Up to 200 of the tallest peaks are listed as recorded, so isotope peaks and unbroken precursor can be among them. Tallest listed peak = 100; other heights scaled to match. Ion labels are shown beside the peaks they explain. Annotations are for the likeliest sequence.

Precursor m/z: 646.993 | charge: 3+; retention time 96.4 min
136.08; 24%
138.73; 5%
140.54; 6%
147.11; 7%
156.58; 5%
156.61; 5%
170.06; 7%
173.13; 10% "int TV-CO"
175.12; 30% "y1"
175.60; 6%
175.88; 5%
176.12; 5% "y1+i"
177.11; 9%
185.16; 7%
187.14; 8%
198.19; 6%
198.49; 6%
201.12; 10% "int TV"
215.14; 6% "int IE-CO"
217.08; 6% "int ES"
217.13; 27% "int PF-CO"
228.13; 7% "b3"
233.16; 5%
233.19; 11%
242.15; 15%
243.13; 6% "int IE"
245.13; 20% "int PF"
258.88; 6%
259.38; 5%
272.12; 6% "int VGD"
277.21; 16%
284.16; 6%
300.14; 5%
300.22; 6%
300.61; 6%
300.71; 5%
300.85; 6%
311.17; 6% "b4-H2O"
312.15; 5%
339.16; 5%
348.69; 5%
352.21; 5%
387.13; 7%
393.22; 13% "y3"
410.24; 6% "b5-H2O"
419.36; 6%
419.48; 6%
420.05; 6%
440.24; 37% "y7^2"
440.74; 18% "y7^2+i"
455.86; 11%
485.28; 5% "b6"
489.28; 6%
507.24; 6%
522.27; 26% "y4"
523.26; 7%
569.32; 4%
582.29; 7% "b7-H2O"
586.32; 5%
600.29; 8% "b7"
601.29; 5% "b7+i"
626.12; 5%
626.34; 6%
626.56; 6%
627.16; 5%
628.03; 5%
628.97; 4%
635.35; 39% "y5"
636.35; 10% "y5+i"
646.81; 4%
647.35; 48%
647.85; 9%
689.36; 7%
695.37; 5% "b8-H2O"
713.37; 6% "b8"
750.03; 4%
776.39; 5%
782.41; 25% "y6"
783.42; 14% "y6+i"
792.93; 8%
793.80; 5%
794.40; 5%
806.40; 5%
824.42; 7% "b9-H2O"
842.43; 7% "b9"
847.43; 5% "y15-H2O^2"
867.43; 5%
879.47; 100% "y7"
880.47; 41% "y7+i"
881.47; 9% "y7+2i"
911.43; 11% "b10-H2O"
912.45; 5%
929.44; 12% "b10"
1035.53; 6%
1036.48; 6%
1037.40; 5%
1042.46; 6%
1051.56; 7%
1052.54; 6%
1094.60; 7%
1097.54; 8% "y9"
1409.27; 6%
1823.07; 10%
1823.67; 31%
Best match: LGGTVGDIESMPFIEAFR
Probability correct: 99%
Modifications: none; Monoisotopic mass: 1937.9557 Da; Protein: CTP synthase 1 (CTPS1, P17812); Residues: 147-164; Order not fixed by the main ion series: L1-G3, T4-G6, A16-F17

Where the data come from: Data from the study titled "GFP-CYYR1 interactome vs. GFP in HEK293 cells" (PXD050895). This one is from Homo sapiens. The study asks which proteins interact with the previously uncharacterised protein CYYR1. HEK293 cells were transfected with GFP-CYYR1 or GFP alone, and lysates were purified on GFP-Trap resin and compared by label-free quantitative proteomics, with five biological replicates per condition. Conditions of this sample: strain: HEK293; material: cell lysate; extract: GFP-Trap affinity pull-down. Proteins were proteolysed with trypsin. Instrument = Q Exactive HF-X; fragmentation = HCD.